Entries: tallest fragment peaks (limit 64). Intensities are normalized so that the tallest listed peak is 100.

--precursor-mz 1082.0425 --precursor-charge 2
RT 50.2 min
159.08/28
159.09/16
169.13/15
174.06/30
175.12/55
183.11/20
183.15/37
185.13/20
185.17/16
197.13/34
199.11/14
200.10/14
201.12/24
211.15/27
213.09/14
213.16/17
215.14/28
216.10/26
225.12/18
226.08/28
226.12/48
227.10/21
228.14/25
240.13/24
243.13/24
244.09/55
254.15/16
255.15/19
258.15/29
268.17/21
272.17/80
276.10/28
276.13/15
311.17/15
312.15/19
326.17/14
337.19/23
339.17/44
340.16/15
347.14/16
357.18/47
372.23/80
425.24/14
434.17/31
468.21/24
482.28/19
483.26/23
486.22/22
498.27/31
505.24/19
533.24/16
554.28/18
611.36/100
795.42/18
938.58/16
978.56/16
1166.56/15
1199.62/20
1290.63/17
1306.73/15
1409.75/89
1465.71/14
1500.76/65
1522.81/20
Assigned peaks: 372.23 -> y3 +PQK | 1166.56 -> y9 | 1465.71 -> y12 +DAI | 243.13 -> b2 +EL | 357.18 -> b3 +N | 486.22 -> b4 +E | 258.15 -> y2-NH3 | 482.28 -> y4-H2O | 483.26 -> y4-NH3 | 225.12 -> b2-H2O | 339.17 -> b3-H2O | 340.16 -> b3-NH3 | 468.21 -> b4-H2O | 215.14 -> a2
Candidate: ELNELVDAIEENFFQPQK
Confidence in the match: probable, 90%
Elemental formula: C97H147N23O33; Precursor error: +8.0 ppm; Matched intensity: 23%; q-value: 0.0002; From protein: Phosphoglucomutase 2 (PGM2, H0VP49); Taxon: Cavia porcellus

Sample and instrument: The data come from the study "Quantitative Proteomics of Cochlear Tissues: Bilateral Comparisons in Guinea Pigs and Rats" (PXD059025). The study covers Rattus norvegicus and Cavia porcellus. Conditions of this sample: run type: fraction series; material: cochlea (whole tissue); health: healthy; extract: SDS-PAGE in-gel trypsin digest; fraction: gel slice 4. Digestion of the proteins employed trypsin. The measurements used Q Exactive as the mass spectrometer and HCD for fragmentation.